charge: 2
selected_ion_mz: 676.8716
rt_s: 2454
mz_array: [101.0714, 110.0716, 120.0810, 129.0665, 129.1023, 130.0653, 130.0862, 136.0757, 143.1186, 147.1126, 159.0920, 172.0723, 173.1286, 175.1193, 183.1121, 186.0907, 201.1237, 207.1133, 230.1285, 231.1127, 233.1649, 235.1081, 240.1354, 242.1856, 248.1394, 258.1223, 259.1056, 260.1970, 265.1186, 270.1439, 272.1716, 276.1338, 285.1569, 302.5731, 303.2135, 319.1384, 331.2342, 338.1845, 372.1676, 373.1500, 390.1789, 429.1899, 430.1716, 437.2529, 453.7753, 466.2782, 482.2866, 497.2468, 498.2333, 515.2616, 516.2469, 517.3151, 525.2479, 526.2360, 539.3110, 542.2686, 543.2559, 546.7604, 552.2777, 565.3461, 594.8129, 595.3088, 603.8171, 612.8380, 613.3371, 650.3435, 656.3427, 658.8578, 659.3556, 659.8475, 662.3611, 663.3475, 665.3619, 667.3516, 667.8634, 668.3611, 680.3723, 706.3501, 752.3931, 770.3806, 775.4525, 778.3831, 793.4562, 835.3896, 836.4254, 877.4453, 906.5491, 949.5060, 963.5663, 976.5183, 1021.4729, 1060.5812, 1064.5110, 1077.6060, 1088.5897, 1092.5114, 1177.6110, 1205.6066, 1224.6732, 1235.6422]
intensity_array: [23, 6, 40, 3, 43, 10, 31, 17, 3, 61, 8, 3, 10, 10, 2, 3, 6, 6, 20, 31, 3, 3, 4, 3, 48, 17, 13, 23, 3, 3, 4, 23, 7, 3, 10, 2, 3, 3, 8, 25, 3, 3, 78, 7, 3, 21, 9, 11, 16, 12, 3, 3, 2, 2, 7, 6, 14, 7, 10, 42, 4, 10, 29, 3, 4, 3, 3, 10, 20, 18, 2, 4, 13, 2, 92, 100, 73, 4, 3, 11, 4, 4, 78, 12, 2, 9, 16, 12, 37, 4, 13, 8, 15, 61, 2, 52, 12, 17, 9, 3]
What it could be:
* QFNGLLDVYRK - 0.50
* QFNGLIDVYRK - 0.50
Mass alone cannot separate the I and L versions.
Matched peaks (first sequence): precursor-NH3++ 668.36 | precursor-H2O++ 667.86 | b4-NH3 430.17 | y6 793.46 | y5 680.37 | y9 1077.61 | y1 147.11 | a2 248.14 | y1-H2O 129.10 | y4 565.35 | imm. F 120.08 | y8 963.57 | y1-NH3 130.09 | b10++ 603.82 | b3-NH3 373.15 | b2 276.13 | a1 101.07 | y3 466.28 | imm. Y 136.08 | b2-H2O 258.12 | y7 906.55 | b5-NH3 543.26 | b2-NH3 259.11 | b7-H2O 770.38 | y2 303.21 | b10-NH3++ 595.31 | y10 1224.67 | y8++ 482.29 | y9-NH3 1060.58 | b3-H2O 372.17 | int. NGL 285.16 | y9++ 539.31 | b5-H2O 542.27 | b10-H2O++ 594.81 | y5-NH3 663.35 | y10++ 13C 613.34 | y6-H2O 775.45 | b4-H2O 429.19 | y10++ 612.84 | y7++ 453.78 | int. NG 172.07 | b3 390.18 | b6-NH3 656.34 | int. FNG 319.14 | y5-H2O 662.36

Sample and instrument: Peptides were generated by digestion with trypsin. The instrument used was Q Exactive HF.